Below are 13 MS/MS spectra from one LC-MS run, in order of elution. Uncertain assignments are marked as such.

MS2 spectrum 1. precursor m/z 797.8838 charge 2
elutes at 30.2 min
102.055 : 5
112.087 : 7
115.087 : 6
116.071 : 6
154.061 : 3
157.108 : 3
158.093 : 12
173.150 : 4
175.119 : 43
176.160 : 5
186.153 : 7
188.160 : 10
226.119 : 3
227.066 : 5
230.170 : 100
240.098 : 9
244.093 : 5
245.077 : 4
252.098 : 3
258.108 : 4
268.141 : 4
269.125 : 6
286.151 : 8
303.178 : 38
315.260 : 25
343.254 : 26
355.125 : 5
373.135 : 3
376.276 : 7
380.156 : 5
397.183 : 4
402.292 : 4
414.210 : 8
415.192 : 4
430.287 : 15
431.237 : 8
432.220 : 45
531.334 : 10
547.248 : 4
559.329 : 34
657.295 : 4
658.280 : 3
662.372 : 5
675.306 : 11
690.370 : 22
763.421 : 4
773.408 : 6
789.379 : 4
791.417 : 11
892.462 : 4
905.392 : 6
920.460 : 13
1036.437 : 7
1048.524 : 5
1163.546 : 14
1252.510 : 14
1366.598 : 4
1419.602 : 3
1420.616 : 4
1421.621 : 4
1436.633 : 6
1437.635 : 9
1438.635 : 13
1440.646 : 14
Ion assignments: 230.170 is tag ion | 432.220 is y3 | 175.119 is y1 | 303.178 is y2 | 559.329 is b3 | 343.254 is b1 | 315.260 is a1 | 690.370 is b4 | 430.287 is b2 | 1252.510 is y10 | 1163.546 is b8 | 920.460 is b6 | 158.093 is y1-NH3 | 791.417 is b5 | 675.306 is y5 | 531.334 is a3 | 240.098 is int(EQ-H2O) | 414.210 is y3-H2O | 286.151 is y2-NH3 | 1036.437 is y8 | 112.087 is imm R-NH3 | 773.408 is b5-H2O | 905.392 is y7 | 662.372 is a4 | 102.055 is imm E | 1048.524 is b7 | 244.093 is int(QD) | 355.125 is int(EQD-H2O) | 415.192 is y3-NH3 | 892.462 is a6 | 763.421 is a5 | 258.108 is int(EQ) | 657.295 is y5-H2O | 245.077 is int(DQ(+0.98)) | 547.248 is y4 | 402.292 is a2 | 658.280 is y5-NH3 | 157.108 is y1-H2O | 373.135 is int(EQD)
Proposed peptide: (+229.16)-LSEMTEQDQ(+0.98)QR (confidence 90%) or (+229.16)-LSEMTEQDQQ(+0.98)R (confidence 5%)
Localization is not certain.

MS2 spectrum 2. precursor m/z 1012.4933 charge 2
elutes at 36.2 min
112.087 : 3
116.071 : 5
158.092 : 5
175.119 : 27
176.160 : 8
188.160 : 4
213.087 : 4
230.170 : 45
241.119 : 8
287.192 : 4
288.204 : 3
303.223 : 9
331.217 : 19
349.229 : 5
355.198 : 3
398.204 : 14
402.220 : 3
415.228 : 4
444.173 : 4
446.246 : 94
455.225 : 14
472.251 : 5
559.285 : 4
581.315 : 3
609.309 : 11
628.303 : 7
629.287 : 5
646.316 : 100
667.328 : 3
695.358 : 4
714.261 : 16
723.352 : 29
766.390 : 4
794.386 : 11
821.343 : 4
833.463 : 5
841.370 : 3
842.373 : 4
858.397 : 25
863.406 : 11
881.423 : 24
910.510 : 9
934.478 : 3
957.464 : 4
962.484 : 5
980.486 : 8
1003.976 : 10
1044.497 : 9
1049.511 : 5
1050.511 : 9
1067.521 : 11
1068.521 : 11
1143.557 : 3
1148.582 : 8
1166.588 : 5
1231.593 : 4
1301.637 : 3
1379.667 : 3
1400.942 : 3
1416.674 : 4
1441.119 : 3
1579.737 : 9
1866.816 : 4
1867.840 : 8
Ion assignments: 646.316 is y6 | 446.246 is b2 | 230.170 is tag ion | 723.352 is b4 | 175.119 is y1 | 858.397 is y8 | 881.423 is b6 | 331.217 is b1 | 398.204 is y3-NH3 | 455.225 is y4-NH3 | 1068.521 is b8+i | 863.406 is b6-H2O | 1067.521 is b8 | 609.309 is b3 | 794.386 is b5 | 1003.976 is prec-NH3²⁺ | 303.223 is a1 | 1044.497 is y10 | 241.119 is int(PE(+14.02)) | 980.486 is b7 | 1148.582 is b9-H2O | 628.303 is y6-H2O | 962.484 is b7-H2O | 1049.511 is b8-H2O | 1166.588 is b9 | 629.287 is y6-NH3 | 472.251 is y4 | 158.092 is y1-NH3 | 559.285 is y5 | 415.228 is y3 | 213.087 is int(PD) | 766.390 is a5 | 957.464 is y9 | 444.173 is int(PDSSG) | 695.358 is a4 | 112.087 is imm R-NH3 | 1143.557 is y11 | 841.370 is y8-NH3 | 581.315 is a3 | 1301.637 is y13
Proposed peptide: (+229.16)-TDYNASVSVPDSSGPE(+14.02)R (confidence 90%)

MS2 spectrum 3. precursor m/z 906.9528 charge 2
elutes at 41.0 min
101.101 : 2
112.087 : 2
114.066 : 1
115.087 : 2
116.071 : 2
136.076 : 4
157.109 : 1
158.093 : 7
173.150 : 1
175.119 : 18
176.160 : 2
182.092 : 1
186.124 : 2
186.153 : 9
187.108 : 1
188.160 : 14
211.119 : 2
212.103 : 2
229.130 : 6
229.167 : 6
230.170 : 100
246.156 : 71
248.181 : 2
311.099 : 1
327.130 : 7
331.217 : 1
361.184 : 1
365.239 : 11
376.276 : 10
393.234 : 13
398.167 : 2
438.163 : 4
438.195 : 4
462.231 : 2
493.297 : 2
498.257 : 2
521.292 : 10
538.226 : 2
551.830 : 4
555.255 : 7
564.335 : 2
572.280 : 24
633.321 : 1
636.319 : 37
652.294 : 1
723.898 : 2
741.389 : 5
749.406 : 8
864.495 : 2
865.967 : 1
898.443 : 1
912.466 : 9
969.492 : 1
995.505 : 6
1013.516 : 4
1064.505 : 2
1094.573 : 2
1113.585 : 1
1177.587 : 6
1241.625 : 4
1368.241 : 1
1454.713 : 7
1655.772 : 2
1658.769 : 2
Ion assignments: 230.170 is tag ion | 246.156 is y2 | 636.319 is b3 | 572.280 is y5 | 175.119 is y1 | 393.234 is b1 | 365.239 is a1 | 521.292 is b2 | 912.466 is b5 | 749.406 is b4 | 158.093 is y1-NH3 | 327.130 is int(PNN(+0.98)) | 555.255 is y5-NH3 | 229.130 is y2-NH3 | 995.505 is b6-H2O | 1177.587 is y10 | 136.076 is imm Y | 1241.625 is b8 | 1013.516 is b6 | 1094.573 is b7-H2O | 112.087 is imm R-NH3 | 212.103 is int(PN) | 1064.505 is y9 | 493.297 is a2 | 398.167 is int(PNN(+0.98)A) | 898.443 is prec-NH3²⁺ | 361.184 is y3 | 157.109 is y1-H2O
Proposed peptide: (+229.16)-YQDLYTVEPNN(+0.98)AR (confidence 99%)

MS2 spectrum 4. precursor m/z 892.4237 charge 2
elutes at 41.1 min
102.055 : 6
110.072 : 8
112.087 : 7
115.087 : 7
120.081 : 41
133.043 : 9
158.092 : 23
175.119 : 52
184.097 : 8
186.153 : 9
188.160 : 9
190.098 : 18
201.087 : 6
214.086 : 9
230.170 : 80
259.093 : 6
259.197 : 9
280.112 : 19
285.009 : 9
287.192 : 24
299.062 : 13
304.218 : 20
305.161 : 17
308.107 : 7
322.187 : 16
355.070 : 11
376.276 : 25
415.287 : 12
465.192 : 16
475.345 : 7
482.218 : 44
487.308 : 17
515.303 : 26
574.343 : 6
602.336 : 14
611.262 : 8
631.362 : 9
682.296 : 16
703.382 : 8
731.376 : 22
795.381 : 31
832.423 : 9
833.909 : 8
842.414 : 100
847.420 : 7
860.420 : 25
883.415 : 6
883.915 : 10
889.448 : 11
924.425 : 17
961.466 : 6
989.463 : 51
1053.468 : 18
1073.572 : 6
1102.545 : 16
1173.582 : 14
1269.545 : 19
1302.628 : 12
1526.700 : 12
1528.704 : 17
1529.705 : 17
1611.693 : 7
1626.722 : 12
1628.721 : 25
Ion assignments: 842.414 is b5-H2O | 230.170 is tag ion | 175.119 is y1 | 989.463 is b6 | 482.218 is y3 | 120.081 is imm F | 795.381 is y6 | 515.303 is b2 | 860.420 is b5 | 287.192 is b1 | 158.092 is y1-NH3 | 731.376 is b4 | 280.112 is int(C(+57.02)F-CO) | 1269.545 is y10 | 1053.468 is y8 | 305.161 is y2-NH3 | 924.425 is y7 | 487.308 is a2 | 1102.545 is b7 | 465.192 is y3-NH3 | 322.187 is y2 | 682.296 is y5 | 602.336 is b3 | 1173.582 is b8 | 1302.628 is b9 | 883.915 is prec-NH3²⁺ | 133.043 is imm C(cam) | 259.197 is a1 | 832.423 is a5 | 703.382 is a4 | 611.262 is y4 | 112.087 is imm R-NH3 | 308.107 is int(C(+57.02)F) | 574.343 is a3 | 961.466 is a6 | 883.415 is prec-H2O²⁺ | 259.093 is int(EE) | 102.055 is imm E | 201.087 is int(AE)
Proposed peptide: (+229.16)-GK(+100.02)SEEELAEC(+57.02)FR (confidence 90%)

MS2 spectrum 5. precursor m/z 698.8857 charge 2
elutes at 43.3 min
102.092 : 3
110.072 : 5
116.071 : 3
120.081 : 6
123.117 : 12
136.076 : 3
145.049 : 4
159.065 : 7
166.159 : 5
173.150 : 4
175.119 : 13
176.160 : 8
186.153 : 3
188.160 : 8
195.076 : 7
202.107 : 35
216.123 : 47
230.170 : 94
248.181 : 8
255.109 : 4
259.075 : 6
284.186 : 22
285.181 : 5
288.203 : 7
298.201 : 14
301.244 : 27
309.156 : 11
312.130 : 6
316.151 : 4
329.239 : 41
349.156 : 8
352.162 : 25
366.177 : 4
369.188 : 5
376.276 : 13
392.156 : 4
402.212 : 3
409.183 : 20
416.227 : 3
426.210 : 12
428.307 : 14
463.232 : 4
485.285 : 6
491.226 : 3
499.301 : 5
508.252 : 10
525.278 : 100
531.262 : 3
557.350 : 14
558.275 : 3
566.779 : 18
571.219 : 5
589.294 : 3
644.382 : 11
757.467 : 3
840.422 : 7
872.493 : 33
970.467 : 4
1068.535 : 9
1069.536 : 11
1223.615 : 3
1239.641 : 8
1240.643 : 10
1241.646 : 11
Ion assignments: 525.278 is y5 | 230.170 is tag ion | 329.239 is b1 | 872.493 is b6 | 301.244 is a1 | 352.162 is y3-NH3 | 409.183 is y4-NH3 | 428.307 is b2 | 557.350 is b3 | 175.119 is y1 | 426.210 is y4 | 1069.536 is y10+i | 644.382 is b4 | 508.252 is y5-NH3 | 1068.535 is y10 | 195.076 is int(PD(-18.01)) | 840.422 is y8 | 369.188 is y3 | 255.109 is y2-NH3 | 316.151 is int(VES) | 757.467 is b5
Proposed peptide: (+229.16)-VVESLDVGPD(-18.01)R (confidence 90%)

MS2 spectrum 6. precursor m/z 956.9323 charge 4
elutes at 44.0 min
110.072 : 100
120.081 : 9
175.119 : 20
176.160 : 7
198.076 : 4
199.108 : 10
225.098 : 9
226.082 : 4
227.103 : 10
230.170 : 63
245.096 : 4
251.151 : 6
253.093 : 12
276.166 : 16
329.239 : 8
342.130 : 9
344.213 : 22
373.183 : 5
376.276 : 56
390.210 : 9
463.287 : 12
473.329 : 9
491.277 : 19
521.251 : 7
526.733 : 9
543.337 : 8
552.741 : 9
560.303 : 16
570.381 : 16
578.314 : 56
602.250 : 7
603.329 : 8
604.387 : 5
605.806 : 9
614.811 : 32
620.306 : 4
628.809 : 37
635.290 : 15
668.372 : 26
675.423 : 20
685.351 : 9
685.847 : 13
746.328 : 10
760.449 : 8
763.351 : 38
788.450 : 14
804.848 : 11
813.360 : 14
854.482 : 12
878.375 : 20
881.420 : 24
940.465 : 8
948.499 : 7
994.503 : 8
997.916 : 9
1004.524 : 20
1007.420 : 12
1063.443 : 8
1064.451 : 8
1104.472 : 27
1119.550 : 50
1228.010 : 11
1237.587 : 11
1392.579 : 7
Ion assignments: 110.072 is imm H | 230.170 is tag ion | 578.314 is b3 | 1119.550 is b8 | 763.351 is y6 | 628.809 is b9²⁺ | 1104.472 is y9 | 344.213 is b1 | 175.119 is y1 | 1004.524 is b7 | 878.375 is y7 | 491.277 is b2 | 276.166 is y2 | 560.303 is b3-H2O | 635.290 is y5 | 788.450 is b5 | 685.847 is b10²⁺+i | 253.093 is int(DH) | 1007.420 is y8 | 463.287 is a2 | 1228.010 is y21²⁺ | 746.328 is y6-NH3 | 227.103 is int(PE) | 199.108 is int(PE-CO) | 225.098 is int(DH-CO) | 390.210 is y3 | 685.351 is b10²⁺ | 552.741 is y9²⁺ | 342.130 is int(PEN(+0.98)) | 120.081 is imm F | 521.251 is y4 | 1392.579 is y12 | 251.151 is int(HL) | 373.183 is y3-NH3
Proposed peptide: (+229.16)-NFSPLTDDHLFQADRENSDSSNPEN(+0.98)QNMNTR selected as M+1 (confidence 90%)

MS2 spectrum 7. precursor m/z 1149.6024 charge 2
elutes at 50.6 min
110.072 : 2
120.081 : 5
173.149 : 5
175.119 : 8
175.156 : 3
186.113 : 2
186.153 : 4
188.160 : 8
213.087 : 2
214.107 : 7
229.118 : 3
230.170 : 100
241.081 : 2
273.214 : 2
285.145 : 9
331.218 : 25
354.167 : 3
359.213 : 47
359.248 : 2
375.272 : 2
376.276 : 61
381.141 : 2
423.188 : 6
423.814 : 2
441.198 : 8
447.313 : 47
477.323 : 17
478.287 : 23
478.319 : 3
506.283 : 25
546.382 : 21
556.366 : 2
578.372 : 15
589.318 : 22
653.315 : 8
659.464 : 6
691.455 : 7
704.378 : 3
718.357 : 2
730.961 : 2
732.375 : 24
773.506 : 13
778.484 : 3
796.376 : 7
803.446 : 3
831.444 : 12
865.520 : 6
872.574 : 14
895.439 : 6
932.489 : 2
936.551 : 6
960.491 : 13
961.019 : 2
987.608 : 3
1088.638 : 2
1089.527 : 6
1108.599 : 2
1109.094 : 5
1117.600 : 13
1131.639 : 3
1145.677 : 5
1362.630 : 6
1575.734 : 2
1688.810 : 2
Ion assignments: 230.170 is tag ion | 376.276 is y1 | 447.313 is y2 | 359.213 is b1 | 506.283 is b2 | 331.218 is a1 | 732.375 is b4-CH4SO | 478.287 is a2 | 589.318 is b3-CH4SO | 546.382 is y3 | 872.574 is y6 | 1117.600 is prec-CH4SO²⁺ | 960.491 is b6-CH4SO | 773.506 is y5 | 831.444 is b5-CH4SO | 653.315 is b3 | 796.376 is b4 | 1362.630 is b10-CH4SO | 895.439 is b5 | 659.464 is y4 | 1089.527 is b7-CH4SO | 1145.677 is y9 | 120.081 is imm F | 987.608 is y7 | 229.118 is int(VE) | 1575.734 is b12-CH4SO | 1088.638 is y8 | 359.248 is y1-NH3
Proposed peptide: (+229.16)-EFM(+15.99)E(+14.02)VEEGTDVNIVAK(+229.16) (confidence 90%)

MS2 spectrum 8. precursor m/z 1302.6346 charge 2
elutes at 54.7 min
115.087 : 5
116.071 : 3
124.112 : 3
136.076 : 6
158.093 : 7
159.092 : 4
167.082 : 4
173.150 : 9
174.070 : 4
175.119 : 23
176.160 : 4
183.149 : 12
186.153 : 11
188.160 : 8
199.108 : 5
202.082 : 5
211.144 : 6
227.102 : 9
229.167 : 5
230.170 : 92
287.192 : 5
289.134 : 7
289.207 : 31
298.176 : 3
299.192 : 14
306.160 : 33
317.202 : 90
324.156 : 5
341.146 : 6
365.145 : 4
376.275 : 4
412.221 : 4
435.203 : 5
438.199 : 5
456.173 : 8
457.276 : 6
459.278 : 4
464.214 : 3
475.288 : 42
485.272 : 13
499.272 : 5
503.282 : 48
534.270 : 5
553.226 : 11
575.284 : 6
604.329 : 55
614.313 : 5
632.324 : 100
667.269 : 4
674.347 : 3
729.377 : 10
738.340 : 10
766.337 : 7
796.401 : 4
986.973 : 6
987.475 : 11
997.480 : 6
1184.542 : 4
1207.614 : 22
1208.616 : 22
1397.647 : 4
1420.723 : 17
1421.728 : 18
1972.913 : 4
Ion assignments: 632.324 is b3 | 230.170 is tag ion | 317.202 is b1 | 604.329 is a3 | 503.282 is b2 | 475.288 is a2 | 306.160 is y2 | 289.207 is a1 | 175.119 is y1 | 1208.616 is y10+i | 1207.614 is y10 | 1421.728 is y13+i | 1420.723 is y13 | 485.272 is b2-H2O | 183.149 is int(PI-CO) | 987.475 is y18²⁺+i | 553.226 is int(PPEND) | 729.377 is b4 | 227.102 is int(EP) | 456.173 is int(PEND) | 289.134 is y2-NH3 | 158.093 is y1-NH3 | 136.076 is imm Y | 211.144 is int(PI) | 997.480 is y8 | 341.146 is int(PEN) | 986.973 is y18²⁺ | 575.284 is int(PISNY) | 199.108 is int(EP-CO) | 324.156 is int(EPP) | 202.082 is int(SN) | 435.203 is y3 | 534.270 is y4 | 614.313 is b3-H2O | 438.199 is int(PPEN) | 796.401 is y6 | 365.145 is int(SNY) | 1397.647 is b11 | 412.221 is int(PISN) | 1184.542 is b8 | 159.092 is imm W | 674.347 is int(PISNYV) | 464.214 is int(SNYV) | 298.176 is int(PIS)
Proposed peptide: (+229.16)-SWEPPENDGGVPISNYVVEMR (confidence 99%)

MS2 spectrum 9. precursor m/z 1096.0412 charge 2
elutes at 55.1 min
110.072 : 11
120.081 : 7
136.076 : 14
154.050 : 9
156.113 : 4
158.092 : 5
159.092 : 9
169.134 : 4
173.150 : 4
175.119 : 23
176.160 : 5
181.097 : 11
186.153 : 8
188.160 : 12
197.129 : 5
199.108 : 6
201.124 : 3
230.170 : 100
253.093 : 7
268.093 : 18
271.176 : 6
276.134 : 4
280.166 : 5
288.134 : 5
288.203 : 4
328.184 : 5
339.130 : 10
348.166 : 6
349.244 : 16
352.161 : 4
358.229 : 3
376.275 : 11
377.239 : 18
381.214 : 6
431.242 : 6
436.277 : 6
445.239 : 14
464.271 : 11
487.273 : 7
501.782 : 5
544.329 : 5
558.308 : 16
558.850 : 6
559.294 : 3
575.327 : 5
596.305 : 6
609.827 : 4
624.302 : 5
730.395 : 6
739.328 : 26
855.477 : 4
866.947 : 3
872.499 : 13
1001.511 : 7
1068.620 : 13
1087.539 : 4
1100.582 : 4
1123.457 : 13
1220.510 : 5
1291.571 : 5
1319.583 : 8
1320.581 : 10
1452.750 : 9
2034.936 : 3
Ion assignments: 230.170 is tag ion | 739.328 is b4 | 175.119 is y1 | 377.239 is b1 | 349.244 is a1 | 558.308 is y4-NH3 | 872.499 is y7 | 1068.620 is y9 | 1123.457 is b8 | 464.271 is b2 | 1320.581 is b10+i | 1452.750 is y13 | 159.092 is imm W | 1319.583 is b10 | 120.081 is imm F | 596.305 is a3 | 271.176 is y2-NH3 | 436.277 is a2 | 624.302 is b3 | 575.327 is y4 | 158.092 is y1-NH3 | 1220.510 is b9 | 288.203 is y2 | 855.477 is y7-NH3
Proposed peptide: (+229.16)-FSC(+57.02)DTD(-18.01)GEPVPTVTWLR (confidence 65%) or (+229.16)-FSC(+57.02)DT(-18.01)DGEPVPTVTWLR (confidence 10%) or (+229.16)-FSC(+57.02)DTDGE(-18.01)PVPTVTWLR (confidence 10%)
Localization is not certain.

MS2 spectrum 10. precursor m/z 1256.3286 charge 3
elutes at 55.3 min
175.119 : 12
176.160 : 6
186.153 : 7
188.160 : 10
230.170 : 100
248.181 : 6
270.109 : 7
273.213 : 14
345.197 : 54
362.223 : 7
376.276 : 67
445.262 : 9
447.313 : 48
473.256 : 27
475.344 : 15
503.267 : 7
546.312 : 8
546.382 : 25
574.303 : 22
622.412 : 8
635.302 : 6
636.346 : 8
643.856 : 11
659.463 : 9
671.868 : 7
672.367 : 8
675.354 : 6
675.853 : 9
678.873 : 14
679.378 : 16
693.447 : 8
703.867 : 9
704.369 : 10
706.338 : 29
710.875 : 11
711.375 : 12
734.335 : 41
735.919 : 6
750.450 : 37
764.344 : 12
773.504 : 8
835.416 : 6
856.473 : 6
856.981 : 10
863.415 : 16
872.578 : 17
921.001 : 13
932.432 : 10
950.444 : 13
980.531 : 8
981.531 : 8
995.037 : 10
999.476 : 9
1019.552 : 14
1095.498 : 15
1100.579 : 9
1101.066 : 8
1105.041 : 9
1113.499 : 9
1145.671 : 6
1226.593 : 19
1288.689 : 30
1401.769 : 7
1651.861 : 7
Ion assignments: 230.170 is tag ion | 376.276 is y1 | 345.197 is b1 | 447.313 is y2 | 734.335 is b4 | 706.338 is a4 | 473.256 is b2 | 546.382 is y3 | 574.303 is b3 | 872.578 is y6 | 921.001 is b12²⁺ | 856.981 is b11²⁺+i | 659.463 is y4 | 999.476 is b7 | 445.262 is a2 | 773.504 is y5 | 546.312 is a3 | 1145.671 is y9 | 856.473 is b11²⁺
Proposed peptide: (+229.16)-DQTC(+57.02)PPAIELK(+229.16)EFM(+15.99)EVEEGTDVNIVAK(+229.16) selected as M+1 (confidence 99%)

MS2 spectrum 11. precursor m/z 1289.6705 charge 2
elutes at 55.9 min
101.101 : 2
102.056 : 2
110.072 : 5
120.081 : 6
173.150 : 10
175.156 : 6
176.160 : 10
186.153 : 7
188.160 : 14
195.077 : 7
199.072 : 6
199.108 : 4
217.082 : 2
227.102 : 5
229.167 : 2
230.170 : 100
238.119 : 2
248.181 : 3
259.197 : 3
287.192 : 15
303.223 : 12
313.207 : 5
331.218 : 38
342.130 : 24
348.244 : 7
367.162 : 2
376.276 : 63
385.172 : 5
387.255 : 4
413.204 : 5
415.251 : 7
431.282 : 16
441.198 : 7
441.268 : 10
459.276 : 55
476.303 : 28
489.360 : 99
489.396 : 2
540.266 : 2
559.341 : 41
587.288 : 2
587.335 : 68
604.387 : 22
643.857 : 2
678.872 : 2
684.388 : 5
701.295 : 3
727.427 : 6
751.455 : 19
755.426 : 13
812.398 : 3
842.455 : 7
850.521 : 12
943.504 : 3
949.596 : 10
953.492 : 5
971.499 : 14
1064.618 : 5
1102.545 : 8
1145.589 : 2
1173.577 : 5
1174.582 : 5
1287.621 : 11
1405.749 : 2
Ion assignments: 230.170 is tag ion | 489.360 is y2 | 587.335 is b3 | 376.276 is y1 | 459.276 is b2 | 559.341 is a3 | 331.218 is b1 | 342.130 is int(PED) | 604.387 is y3 | 751.455 is y4 | 431.282 is a2 | 971.499 is b7 | 755.426 is b5 | 303.223 is a1 | 850.521 is y5 | 1287.621 is b10 | 949.596 is y6 | 441.268 is b2-H2O | 1102.545 is b8 | 842.455 is b6 | 441.198 is int(PEDV) | 727.427 is a5 | 120.081 is imm F | 199.072 is int(SE-H2O) | 684.388 is b4 | 953.492 is b7-H2O | 1064.618 is y7 | 1174.582 is b9+i | 385.172 is int(PASE) | 227.102 is int(PE) | 1173.577 is b9 | 199.108 is int(PE-CO) | 943.504 is a7 | 217.082 is int(SE) | 102.056 is imm E | 540.266 is int(PEDVV) | 1145.589 is a9
Proposed peptide: (+229.16)-TQQPASEMANPEDVVFDLK(+229.16) selected as M+1 (confidence 99%)

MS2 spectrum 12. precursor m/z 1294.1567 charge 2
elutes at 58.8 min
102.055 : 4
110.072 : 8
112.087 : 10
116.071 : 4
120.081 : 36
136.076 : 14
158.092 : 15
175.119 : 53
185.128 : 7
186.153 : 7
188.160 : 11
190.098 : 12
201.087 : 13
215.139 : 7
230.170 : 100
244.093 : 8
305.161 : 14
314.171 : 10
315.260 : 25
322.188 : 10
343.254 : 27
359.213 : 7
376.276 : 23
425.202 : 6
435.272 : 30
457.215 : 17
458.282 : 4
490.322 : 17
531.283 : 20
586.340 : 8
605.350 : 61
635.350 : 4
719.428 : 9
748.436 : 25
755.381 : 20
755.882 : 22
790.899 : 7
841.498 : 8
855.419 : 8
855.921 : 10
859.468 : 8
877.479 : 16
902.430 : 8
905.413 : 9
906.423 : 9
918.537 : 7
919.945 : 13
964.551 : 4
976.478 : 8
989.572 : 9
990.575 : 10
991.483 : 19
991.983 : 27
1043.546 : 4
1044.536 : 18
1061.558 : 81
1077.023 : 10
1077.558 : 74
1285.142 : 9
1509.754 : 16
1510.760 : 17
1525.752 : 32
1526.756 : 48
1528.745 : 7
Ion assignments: 230.170 is tag ion | 1061.558 is b7 | 1077.558 is y9 | 605.350 is b3 | 175.119 is y1 | 1526.756 is y13+i | 120.081 is imm F | 1525.752 is y13 | 435.272 is y3 | 343.254 is b1 | 991.983 is y17²⁺+i | 748.436 is y6 | 315.260 is a1 | 755.882 is b11²⁺+i | 755.381 is b11²⁺ | 991.483 is y17²⁺ | 1044.536 is b7-NH3 | 457.215 is int(DRNA) | 490.322 is b2 | 1510.760 is b11+i | 1509.754 is b11 | 877.479 is y7 | 158.092 is y1-NH3 | 136.076 is imm Y | 305.161 is y2-NH3 | 919.945 is b14²⁺ | 201.087 is int(AE) | 855.921 is b13²⁺+i | 112.087 is imm R-NH3 | 314.171 is int(ELA) | 322.188 is y2 | 1285.142 is prec-NH3²⁺ | 855.419 is b13²⁺ | 859.468 is y7-H2O | 976.478 is b15²⁺ | 244.093 is int(ADG) | 790.899 is b12²⁺ | 185.128 is int(LA) | 635.350 is y5 | 1043.546 is b7-H2O | 102.055 is imm E
Proposed peptide: (+229.16)-IFDRNADGYIDAEELAEIFR selected as M+1 (confidence 99%)

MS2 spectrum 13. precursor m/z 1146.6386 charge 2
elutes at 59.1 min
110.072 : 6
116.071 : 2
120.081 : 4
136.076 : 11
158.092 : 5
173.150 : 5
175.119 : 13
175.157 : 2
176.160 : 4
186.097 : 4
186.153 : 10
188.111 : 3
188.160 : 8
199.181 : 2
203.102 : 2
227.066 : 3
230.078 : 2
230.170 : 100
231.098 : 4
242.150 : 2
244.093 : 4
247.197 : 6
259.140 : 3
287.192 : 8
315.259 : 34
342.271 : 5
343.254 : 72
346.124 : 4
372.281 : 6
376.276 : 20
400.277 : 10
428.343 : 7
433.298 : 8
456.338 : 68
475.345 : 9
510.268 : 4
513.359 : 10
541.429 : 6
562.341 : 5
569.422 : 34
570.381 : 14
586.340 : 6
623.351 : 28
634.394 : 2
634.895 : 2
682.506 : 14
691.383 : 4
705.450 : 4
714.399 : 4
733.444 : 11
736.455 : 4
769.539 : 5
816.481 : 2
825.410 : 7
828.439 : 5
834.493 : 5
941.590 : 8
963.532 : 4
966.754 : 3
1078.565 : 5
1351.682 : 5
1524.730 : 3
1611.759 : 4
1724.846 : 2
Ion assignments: 230.170 is tag ion | 343.254 is b1 | 456.338 is b2 | 315.259 is a1 | 569.422 is b3 | 623.351 is y5 | 682.506 is b4 | 175.119 is y1 | 136.076 is imm Y | 941.590 is b7 | 428.343 is a2 | 825.410 is y7 | 541.429 is a3 | 769.539 is b5 | 1351.682 is y12 | 158.092 is y1-NH3 | 510.268 is y4 | 259.140 is y2-NH3
Proposed peptide: (+229.16)-ILILSGDVNLAESDLAYTR (confidence 99%)

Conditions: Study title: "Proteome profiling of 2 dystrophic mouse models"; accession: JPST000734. The sample comes from Mus musculus. Sample details: strain: C57BL/6 background; material: tibialis anterior muscle; health: mixed: healthy and Duchenne muscular dystrophy models; time: 80 weeks of age; multiplexed genotypes: wild type, mdx, mdx52 (3 mice each); fraction: IEF fraction 17. For digestion, trypsin was used. MS/MS on Q Exactive, fragmentation by HCD.